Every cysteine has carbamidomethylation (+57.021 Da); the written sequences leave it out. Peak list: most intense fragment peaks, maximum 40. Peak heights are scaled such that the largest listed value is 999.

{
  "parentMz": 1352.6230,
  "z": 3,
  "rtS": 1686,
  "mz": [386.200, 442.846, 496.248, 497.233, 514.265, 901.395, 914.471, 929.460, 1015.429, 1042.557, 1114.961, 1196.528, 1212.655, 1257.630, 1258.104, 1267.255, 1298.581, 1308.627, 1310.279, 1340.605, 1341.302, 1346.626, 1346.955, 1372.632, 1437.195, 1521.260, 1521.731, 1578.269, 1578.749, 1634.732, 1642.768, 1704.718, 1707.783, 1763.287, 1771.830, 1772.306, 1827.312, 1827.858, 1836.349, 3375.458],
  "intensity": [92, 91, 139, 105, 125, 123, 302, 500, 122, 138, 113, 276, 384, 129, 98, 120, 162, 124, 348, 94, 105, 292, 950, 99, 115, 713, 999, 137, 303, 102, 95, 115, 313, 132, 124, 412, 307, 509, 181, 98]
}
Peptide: [+42.0106]-SQKQEEENPAEETGEEKQDTQEKEGILPERAEEAK, probability 90%
Modifications: acetylation on the N-terminus; Calculated monoisotopic mass: 4054.8727 Da; Precursor mass error: -6.3 ppm; Share of listed intensity explained: 53%; Source protein: Alpha-endosulfine (ENSA, O43768)
Annotation:
386.200 → b3+
496.248 → b4-H2O+
497.233 → b4-NH3+
514.265 → b4+
901.395 → b7+
914.471 → y16++
929.460 → y8+
1015.429 → b8+
1042.557 → y9+
1114.961 → b19++
1212.655 → y11+
1257.630 → y22++
1346.626 → p-H2O+++
1346.955 → p-NH3+++
1437.195 → y25++
1521.260 → y27++
1578.269 → y28++
1642.768 → y29++
1763.287 → y31-NH3++
1771.830 → y31++
1827.312 → y32-NH3++

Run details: Sample organism: Homo sapiens. Experimental condition: clinical group: rheumatoid arthritis; material: CD4+ T cells; treatment: tocilizumab; time: 4 months; method: LC-MS/MS Q Exactive. Peptides were generated by digestion with trypsin. The data were collected using HCD fragmentation.